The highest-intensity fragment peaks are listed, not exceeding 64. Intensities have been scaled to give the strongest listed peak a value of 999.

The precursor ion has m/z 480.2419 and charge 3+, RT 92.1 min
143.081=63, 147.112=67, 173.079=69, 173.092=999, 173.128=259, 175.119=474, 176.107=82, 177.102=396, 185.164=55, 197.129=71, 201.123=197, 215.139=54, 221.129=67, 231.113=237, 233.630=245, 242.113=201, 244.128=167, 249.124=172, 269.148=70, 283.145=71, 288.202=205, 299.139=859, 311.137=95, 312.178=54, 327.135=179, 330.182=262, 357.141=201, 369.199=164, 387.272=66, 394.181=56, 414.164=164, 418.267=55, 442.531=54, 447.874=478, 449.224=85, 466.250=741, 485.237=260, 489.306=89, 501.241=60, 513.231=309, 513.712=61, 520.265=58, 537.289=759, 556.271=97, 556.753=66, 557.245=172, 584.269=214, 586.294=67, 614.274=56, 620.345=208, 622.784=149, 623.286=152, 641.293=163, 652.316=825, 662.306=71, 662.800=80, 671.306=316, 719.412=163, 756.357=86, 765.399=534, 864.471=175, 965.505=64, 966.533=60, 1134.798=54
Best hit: YYFTVIDAPGHR 99%
Modifications: none; Chemical formula: C68H95N17O18; Intensity explained: 50%; Cleavages seen: 9 of 11; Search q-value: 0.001
Marked peaks: 173.128 -> internal TV-CO | 175.119 -> y1 | 201.123 -> internal TV | 221.129 -> internal FT-CO | 231.113 -> internal FT-H2O | 233.630 -> y4²⁺ | 249.124 -> internal FT | 269.148 -> y5²⁺ | 283.145 -> internal YF-CO | 299.139 -> a2 | 311.137 -> internal YF | 312.178 -> y2 | 327.135 -> b2 | 369.199 -> y3 | 449.224 -> y4-NH3 | 466.250 -> y4 | 520.265 -> y5-NH3 | 537.289 -> y5 | 557.245 -> b4-H2O | 652.316 -> y6 | 765.399 -> y7 | 864.471 -> y8

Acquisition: Sample details: organism: Methanomassiliicoccus luminyensis; strain: DSM 25720; material: cells; extract: whole cell extract; time: 10 days growth. Cleavage enzyme: trypsin. Which instrument and fragmentation? Q Exactive and HCD.